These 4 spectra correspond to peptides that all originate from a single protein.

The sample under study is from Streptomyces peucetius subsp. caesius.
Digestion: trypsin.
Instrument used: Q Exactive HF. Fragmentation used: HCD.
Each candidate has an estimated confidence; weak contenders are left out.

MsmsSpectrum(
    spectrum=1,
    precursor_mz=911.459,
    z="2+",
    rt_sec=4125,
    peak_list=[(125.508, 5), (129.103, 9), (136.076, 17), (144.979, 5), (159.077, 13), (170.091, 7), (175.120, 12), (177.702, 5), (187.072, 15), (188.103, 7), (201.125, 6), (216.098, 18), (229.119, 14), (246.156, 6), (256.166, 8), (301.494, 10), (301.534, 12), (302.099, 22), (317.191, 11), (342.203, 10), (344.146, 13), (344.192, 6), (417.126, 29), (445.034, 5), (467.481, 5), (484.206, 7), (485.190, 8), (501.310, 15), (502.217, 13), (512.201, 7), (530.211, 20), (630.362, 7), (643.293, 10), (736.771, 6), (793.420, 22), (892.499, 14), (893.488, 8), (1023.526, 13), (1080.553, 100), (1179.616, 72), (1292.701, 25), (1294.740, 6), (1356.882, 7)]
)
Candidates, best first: {"DADDLLVGMVYEAIAAR": "very strong, 99%"}
Fragment ions:
| m/z | ion |
|---|---|
| 136.076 | Imm-Y |
| 159.077 | a2 |
| 175.120 | y1 |
| 187.072 | b2 |
| 201.125 | int(DL-CO) |
| 229.119 | int(DL) |
| 246.156 | y2 |
| 256.166 | int(AIA) |
| 302.099 | b3 |
| 317.191 | y3 |
| 342.203 | int(DLL) |
| 344.146 | int(DDL) |
| 417.126 | b4 |
| 501.310 | y5 |
| 502.217 | a5 |
| 512.201 | b5-H2O |
| 530.211 | b5 |
| 630.362 | y6 |
| 643.293 | b6 |
| 793.420 | y7 |
| 892.499 | y8 |
| 1023.526 | y9 |
| 1080.553 | y10 |
| 1179.616 | y11 |
| 1292.701 | y12 |

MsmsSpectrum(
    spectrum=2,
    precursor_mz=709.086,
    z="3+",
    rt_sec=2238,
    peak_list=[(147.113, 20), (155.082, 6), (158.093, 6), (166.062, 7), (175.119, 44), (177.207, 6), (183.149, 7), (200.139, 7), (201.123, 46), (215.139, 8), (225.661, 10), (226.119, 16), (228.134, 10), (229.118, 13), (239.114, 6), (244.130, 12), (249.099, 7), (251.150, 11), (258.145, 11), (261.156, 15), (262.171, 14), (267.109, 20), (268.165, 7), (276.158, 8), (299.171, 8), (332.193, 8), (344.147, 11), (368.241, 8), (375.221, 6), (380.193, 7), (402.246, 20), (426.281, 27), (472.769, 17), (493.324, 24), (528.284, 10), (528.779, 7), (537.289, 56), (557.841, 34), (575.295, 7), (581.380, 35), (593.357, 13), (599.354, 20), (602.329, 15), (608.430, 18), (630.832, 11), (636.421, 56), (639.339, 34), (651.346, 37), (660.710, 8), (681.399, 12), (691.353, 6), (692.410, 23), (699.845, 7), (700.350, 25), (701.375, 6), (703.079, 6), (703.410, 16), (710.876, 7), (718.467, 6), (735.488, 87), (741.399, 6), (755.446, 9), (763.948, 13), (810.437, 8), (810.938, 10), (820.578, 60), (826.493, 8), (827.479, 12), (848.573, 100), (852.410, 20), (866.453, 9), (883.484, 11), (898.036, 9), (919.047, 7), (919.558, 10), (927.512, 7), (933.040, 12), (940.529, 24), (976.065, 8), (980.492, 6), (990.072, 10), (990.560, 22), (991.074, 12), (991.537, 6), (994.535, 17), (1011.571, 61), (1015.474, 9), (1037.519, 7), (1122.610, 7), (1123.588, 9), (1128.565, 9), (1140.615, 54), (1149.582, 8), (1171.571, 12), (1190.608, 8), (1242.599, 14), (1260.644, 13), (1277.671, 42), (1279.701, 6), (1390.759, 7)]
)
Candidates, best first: {"RLGVPIVIHEANARPGLANK": "very strong, 99%"}
Fragment ions:
| m/z | ion |
|---|---|
| 147.113 | y1 |
| 155.082 | int(PG) |
| 239.114 | int(HE-CO) |
| 244.130 | y2-NH3 |
| 249.099 | int(HE-H2O) |
| 251.150 | int(IH) |
| 261.156 | y2 |
| 262.171 | b5²⁺ |
| 267.109 | int(HE) |
| 268.165 | int(PGL) |
| 299.171 | int(LAN) |
| 332.193 | y3 |
| 380.193 | int(IHE) |
| 426.281 | b4 |
| 493.324 | b9²⁺ |
| 557.841 | b10²⁺ |
| 593.357 | b11²⁺ |
| 599.354 | y6 |
| 608.430 | a6 |
| 630.832 | y12-NH3²⁺ |
| 636.421 | b6 |
| 639.339 | y12²⁺ |
| 703.079 | p-H2O³⁺ |
| 703.410 | p-NH3³⁺ |
| 718.467 | b7-NH3 |
| 735.488 | b7 |
| 755.446 | y7 |
| 763.948 | b14²⁺ |
| 820.578 | a8 |
| 826.493 | y8 |
| 848.573 | b8 |
| 933.040 | b18²⁺ |
| 940.529 | y9 |
| 976.065 | y19-H2O²⁺ |
| 990.072 | b19²⁺ |
| 994.535 | y10-NH3 |
| 1011.571 | y10 |
| 1122.610 | y11-H2O |
| 1123.588 | y11-NH3 |
| 1140.615 | y11 |
| 1260.644 | y12-NH3 |
| 1277.671 | y12 |
| 1390.759 | y13 |

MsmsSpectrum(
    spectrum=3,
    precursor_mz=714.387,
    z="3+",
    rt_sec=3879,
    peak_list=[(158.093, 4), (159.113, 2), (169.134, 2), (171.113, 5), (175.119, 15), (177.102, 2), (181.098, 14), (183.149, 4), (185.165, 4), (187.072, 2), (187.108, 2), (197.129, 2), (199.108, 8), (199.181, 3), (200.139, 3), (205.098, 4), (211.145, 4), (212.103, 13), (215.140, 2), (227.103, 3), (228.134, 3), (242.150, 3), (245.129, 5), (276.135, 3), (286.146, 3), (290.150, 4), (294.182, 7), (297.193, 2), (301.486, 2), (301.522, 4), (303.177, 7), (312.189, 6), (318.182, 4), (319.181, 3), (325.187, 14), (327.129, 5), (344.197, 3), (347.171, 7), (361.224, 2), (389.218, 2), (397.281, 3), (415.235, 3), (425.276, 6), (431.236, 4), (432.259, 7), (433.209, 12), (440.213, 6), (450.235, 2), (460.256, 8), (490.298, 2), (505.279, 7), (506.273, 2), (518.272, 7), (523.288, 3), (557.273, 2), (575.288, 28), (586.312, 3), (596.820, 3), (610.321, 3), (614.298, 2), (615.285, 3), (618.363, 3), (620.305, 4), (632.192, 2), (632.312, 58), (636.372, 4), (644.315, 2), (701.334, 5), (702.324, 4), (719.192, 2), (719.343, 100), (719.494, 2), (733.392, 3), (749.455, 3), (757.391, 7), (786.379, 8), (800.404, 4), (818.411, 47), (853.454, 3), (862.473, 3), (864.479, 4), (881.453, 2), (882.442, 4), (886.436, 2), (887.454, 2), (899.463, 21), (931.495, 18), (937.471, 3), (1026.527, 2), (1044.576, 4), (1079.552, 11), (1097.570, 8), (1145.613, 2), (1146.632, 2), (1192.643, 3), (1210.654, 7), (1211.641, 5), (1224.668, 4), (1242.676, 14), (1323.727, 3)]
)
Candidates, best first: {"AAFGLDPNLPTLLVSGGSQGAR": "very strong, 99%"}
Fragment ions:
| m/z | ion |
|---|---|
| 158.093 | y1-NH3 |
| 159.113 | int(VS-CO) |
| 171.113 | int(GL) |
| 175.119 | y1 |
| 177.102 | int(FG-CO) |
| 181.098 | int(PT-H2O) |
| 183.149 | int(LP-CO) |
| 187.108 | int(VS) |
| 197.129 | int(TL-H2O) |
| 199.108 | int(PT) |
| 200.139 | int(NL-CO) |
| 205.098 | int(FG) |
| 211.145 | int(LP) |
| 212.103 | int(PN) |
| 215.140 | int(TL) |
| 228.134 | int(NL) |
| 276.135 | int(AFG) |
| 286.146 | y3-NH3 |
| 290.150 | b3 |
| 294.182 | int(LPT-H2O) |
| 303.177 | y3 |
| 312.189 | int(LPT) |
| 318.182 | int(FGL) |
| 325.187 | int(PNL) |
| 327.129 | int(DPN) |
| 347.171 | b4 |
| 389.218 | int(AFGL) |
| 425.276 | int(LPTL) |
| 431.236 | y4 |
| 432.259 | a5 |
| 433.209 | int(FGLD) |
| 440.213 | int(LDPN) |
| 460.256 | b5 |
| 518.272 | y5 |
| 523.288 | int(PNLPT) |
| 557.273 | b6-H2O |
| 575.288 | b6 |
| 614.298 | y7-H2O |
| 615.285 | y7-NH3 |
| 632.312 | y7 |
| 636.372 | int(PNLPTL) |
| 701.334 | y8-H2O |
| 702.324 | y8-NH3 |
| 719.343 | y8 |
| 786.379 | b8 |
| 800.404 | y9-H2O |
| 818.411 | y9 |
| 881.453 | b9-H2O |
| 882.442 | b9-NH3 |
| 899.463 | b9 |
| 931.495 | y10 |
| 1044.576 | y11 |
| 1079.552 | b11-H2O |
| 1097.570 | b11 |
| 1145.613 | y12 |
| 1192.643 | b12-H2O |
| 1210.654 | b12 |
| 1224.668 | y13-H2O |
| 1242.676 | y13 |
| 1323.727 | b13 |

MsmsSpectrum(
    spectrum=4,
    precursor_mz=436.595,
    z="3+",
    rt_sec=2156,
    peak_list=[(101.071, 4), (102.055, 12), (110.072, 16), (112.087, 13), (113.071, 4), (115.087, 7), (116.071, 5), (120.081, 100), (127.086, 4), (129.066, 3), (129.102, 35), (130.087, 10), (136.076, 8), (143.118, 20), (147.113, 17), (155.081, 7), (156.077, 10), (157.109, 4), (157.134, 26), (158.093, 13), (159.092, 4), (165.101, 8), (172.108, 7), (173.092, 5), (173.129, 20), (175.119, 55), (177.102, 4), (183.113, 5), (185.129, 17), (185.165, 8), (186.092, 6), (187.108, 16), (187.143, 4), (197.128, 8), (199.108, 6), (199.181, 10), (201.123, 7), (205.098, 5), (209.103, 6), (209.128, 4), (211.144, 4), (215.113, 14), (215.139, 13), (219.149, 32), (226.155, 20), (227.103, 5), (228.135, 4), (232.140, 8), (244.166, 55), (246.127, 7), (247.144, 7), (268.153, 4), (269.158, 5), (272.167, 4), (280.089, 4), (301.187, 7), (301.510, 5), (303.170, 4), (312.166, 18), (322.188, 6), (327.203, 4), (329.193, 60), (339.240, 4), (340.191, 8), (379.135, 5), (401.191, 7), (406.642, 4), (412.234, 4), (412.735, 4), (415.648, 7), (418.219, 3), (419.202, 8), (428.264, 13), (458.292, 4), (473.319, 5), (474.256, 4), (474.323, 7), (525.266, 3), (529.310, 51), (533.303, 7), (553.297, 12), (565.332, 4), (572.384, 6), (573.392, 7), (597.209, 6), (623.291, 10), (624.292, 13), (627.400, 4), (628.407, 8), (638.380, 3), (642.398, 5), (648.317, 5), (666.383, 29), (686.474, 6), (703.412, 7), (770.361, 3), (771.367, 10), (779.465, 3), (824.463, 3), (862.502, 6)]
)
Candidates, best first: {"KPTPELITVPGR": "very strong, 99%"}
Fragment ions:
| m/z | ion |
|---|---|
| 102.055 | Imm-E |
| 112.087 | Imm-R-NH3 |
| 157.109 | y1-H2O |
| 158.093 | y1-NH3 |
| 165.101 | y3²⁺ |
| 175.119 | y1 |
| 209.128 | b2-NH3 |
| 215.113 | y2-NH3 |
| 226.155 | b2 |
| 232.140 | y2 |
| 312.166 | y3-NH3 |
| 327.203 | b3 |
| 329.193 | y3 |
| 428.264 | y4 |
| 529.310 | y5 |
| 533.303 | y10-NH3²⁺ |
| 553.297 | b5 |
| 642.398 | y6 |
| 666.383 | b6 |
| 779.465 | b7 |
| 862.502 | b8-H2O |

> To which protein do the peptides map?
UDP-N-acetylglucosamine--N-acetylmuramyl-(pentapeptide) pyrophosphoryl-undecaprenol N-acetylglucosamine transferase (murG, A0ABY6I3R8).

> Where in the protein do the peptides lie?
KPTPELITVPGR (65-76), RLGVPIVIHEANARPGLANK (113-132), AAFGLDPNLPTLLVSGGSQGAR (178-199), DADDLLVGMVYEAIAAR (345-361).

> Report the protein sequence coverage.
The protein has 364 residues and they cover 71 of them (20%).